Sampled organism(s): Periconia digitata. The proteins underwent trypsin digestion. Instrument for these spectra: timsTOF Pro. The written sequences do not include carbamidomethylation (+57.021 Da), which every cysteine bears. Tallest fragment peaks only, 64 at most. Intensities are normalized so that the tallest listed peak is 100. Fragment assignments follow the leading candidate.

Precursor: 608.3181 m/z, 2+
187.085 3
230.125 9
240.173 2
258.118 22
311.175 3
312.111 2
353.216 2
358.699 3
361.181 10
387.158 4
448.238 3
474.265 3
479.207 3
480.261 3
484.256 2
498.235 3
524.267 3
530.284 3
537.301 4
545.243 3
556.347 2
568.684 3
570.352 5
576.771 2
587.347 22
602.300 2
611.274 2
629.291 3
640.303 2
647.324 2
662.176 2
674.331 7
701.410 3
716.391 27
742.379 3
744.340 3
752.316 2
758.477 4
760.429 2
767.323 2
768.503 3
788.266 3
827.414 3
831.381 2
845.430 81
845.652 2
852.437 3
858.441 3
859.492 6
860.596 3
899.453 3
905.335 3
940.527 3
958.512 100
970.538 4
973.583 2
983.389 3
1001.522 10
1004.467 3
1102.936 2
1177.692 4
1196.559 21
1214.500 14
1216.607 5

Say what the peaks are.
361.181 is y3 +GER, 474.265 is y4 +L, 587.347 is y5 +I, 716.391 is y6 +E, 358.699 is y6++, 845.430 is y7 +E, 958.512 is y8 +I, 629.291 is b5, 742.379 is b6 +I, 611.274 is b5-H2O, 230.125 is a2

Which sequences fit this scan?
AWIEEILGER
Certainty: confident, 99%